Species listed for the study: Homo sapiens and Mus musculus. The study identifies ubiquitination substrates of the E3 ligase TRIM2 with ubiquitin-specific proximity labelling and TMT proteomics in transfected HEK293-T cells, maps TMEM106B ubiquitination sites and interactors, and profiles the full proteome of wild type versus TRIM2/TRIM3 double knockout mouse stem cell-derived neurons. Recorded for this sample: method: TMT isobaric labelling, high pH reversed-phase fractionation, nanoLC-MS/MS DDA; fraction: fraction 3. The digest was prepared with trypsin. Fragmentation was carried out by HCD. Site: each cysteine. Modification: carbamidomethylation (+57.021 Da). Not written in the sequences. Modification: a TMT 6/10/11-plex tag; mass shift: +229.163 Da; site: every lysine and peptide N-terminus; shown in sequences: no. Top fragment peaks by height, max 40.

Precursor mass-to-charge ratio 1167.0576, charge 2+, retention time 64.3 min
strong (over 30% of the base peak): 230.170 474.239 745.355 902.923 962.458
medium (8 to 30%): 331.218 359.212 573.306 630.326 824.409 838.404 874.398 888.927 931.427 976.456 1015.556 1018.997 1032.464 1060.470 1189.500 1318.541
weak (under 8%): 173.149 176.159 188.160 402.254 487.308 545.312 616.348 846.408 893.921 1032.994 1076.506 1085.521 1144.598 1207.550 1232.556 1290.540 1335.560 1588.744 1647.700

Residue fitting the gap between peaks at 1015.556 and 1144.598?
A difference of 129.042 is observed; it matches glutamate (E), residue mass 129.043.

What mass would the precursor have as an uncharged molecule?
In daltons, 2332.101, from (m/z − 1.00728) × 2.

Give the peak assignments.
474.24 [b2] | 230.17 [tag ion] | 745.36 [b5] | 902.92 [b12++] | 976.46 [b13++] | 359.21 [b1] | 838.40 [b11++] | 573.31 [b3] | 1060.47 [b8] | 874.40 [b6] | 331.22 [a1] | 1318.54 [b10] | 1189.50 [b9] | 931.43 [b7] | 1015.56 [y6] | 630.33 [b4] | 1032.46 [a8] | 545.31 [a3] | 1588.74 [y11] | 893.92 [b12-H2O++] | 1032.99 [b14++] | 1076.51 [b15++] | 1144.60 [y7] | 1290.54 [a10] | 616.35 [internal EEK] | 487.31 [internal EK]

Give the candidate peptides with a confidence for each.
EDVGDEGEEEKEFISY, probability 99%